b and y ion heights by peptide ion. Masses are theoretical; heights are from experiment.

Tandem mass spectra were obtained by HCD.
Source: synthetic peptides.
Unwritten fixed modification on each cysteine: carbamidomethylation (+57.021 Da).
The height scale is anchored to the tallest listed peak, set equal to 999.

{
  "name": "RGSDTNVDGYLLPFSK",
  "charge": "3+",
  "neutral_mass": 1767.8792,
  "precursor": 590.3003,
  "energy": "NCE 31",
  "m_z": [147.113, 234.145, 239.637, 259.122, 301.162, 316.143, 365.678, 381.213, 416.189, 423.191, 434.252, 451.702, 478.266, 517.237, 533.233, 591.350, 631.279, 704.434, 730.348, 845.375, 867.497, 902.396, 924.519, 1039.546, 1065.460, 1138.614, 1178.544, 1291.628],
  "ab": [42, 153, 23, 18, 17, 26, 60, 54, 165, 13, 13, 29, 994, 142, 18, 365, 999, 353, 139, 136, 56, 382, 177, 210, 214, 10, 67, 9],
  "label": ["y(1)", "y(2)", "y(4)++", "b(5)++", "b(3)", "b(6)++", "b(7)++", "y(3)", "b(4)", "b(8)++", "y(7)++", "b(9)++", "y(4)", "b(5)", "b(10)++", "y(5)", "b(6)", "y(6)", "b(7)", "b(8)", "y(7)", "b(9)", "y(8)", "y(9)", "b(10)", "y(10)", "b(11)", "b(12)"]
}

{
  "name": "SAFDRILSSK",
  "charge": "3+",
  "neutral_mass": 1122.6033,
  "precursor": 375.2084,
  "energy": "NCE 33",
  "m_z": [147.113, 159.076, 234.145, 321.177, 352.227, 409.740, 434.261, 483.274, 518.793, 547.345, 577.273, 703.446, 803.441, 818.473, 890.473, 965.541],
  "ab": [978, 530, 661, 562, 208, 315, 121, 999, 264, 73, 127, 92, 127, 234, 69, 48],
  "label": ["y(1)", "b(2)", "y(2)", "y(3)", "y(6)++", "y(7)++", "y(4)", "y(8)++", "y(9)++", "y(5)", "b(5)", "y(6)", "b(7)", "y(7)", "b(8)", "y(8)"]
}

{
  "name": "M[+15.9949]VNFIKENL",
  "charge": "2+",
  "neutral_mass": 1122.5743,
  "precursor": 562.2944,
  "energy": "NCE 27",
  "m_z": [132.102, 246.145, 247.111, 361.154, 375.204, 496.747, 503.282, 508.222, 616.366, 621.307, 763.435, 877.478, 976.546, 992.487],
  "ab": [195, 91, 635, 306, 168, 100, 602, 300, 392, 189, 359, 999, 71, 142],
  "label": ["y(1)", "y(2)", "b(2)", "b(3)", "b(6)++", "b(8)++", "y(4)", "b(4)", "y(5)", "b(5)", "y(6)", "y(7)", "y(8)", "b(8)"]
}